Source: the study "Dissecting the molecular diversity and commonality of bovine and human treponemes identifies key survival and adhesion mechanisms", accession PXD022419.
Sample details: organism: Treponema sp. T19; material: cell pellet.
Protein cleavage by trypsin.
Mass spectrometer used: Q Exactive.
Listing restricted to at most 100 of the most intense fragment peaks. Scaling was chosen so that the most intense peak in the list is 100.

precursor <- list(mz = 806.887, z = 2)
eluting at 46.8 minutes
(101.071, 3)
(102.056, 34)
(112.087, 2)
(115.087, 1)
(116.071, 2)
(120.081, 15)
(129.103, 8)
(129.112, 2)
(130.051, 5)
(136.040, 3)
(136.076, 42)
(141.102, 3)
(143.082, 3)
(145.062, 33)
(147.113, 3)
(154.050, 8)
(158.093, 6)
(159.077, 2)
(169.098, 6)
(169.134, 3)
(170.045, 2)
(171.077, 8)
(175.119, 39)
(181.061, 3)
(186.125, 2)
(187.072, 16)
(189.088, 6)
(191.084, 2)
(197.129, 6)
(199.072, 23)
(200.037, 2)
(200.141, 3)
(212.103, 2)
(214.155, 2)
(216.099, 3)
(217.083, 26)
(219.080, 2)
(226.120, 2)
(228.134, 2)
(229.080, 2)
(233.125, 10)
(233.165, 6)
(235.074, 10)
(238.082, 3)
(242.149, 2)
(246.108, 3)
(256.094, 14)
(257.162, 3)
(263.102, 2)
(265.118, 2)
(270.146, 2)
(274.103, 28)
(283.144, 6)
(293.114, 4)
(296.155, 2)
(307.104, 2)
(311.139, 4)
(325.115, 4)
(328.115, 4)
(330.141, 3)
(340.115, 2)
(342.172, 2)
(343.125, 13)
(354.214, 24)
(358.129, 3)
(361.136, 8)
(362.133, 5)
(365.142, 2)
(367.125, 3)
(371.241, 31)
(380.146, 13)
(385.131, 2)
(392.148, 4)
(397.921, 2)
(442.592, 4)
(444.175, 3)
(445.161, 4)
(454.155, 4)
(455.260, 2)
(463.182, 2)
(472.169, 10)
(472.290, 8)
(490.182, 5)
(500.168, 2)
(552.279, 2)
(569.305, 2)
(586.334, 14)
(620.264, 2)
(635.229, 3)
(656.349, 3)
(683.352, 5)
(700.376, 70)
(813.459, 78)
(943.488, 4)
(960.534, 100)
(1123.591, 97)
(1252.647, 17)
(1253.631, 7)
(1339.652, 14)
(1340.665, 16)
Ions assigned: 175.119 (y1), 371.241 (y3), 472.290 (y4), 586.334 (y5), 700.376 (y6), 813.459 (y7), 960.534 (y8), 1123.591 (y9), 1252.647 (y10), 1339.652 (y11), 145.062 (b2), 274.103 (b3), 361.136 (b4), 490.182 (b5), 158.093 (y1-NH3), 257.162 (y2-NH3), 354.214 (y3-NH3), 455.260 (y4-NH3), 569.305 (y5-NH3), 683.352 (y6-NH3), 256.094 (b3-H2O), 343.125 (b4-H2O), 472.169 (b5-H2O), 635.229 (b6-H2O), 246.108 (a3), 159.077 (int. GE-CO), 169.134 (int. PV-CO), 187.072 (int. GE), 189.088 (int. ES-CO), 197.129 (int. PV), 199.072 (int. ES-H2O), 200.141 (int. IN-CO), 216.099 (int. NT), 217.083 (int. ES), 228.134 (int. IN), 265.118 (int. EY-CO), 283.144 (int. YF-CO), 293.114 (int. EY), 311.139 (int. YF), 330.141 (int. NNT), 362.133 (int. SEY-H2O), 380.146 (int. SEY), 102.056 (imm E), 112.087 (imm R-NH3), 120.081 (imm F), 136.076 (imm Y), 1340.665 (y11 M+1)
Putative peptide: SGESEYFINNTPVR
Estimated confidence: 0.99
PTMs: none
Calculated monoisotopic mass: 1611.7529 Da
Share of listed intensity explained: 83%
Cleavages seen: 11 of 13
From protein: Chromosome partition protein Smc (smc, A0AA87NPP6)
Precursor neutral mass: 1611.759 Da
Stretches of unproven order: S1-G2, P12-V13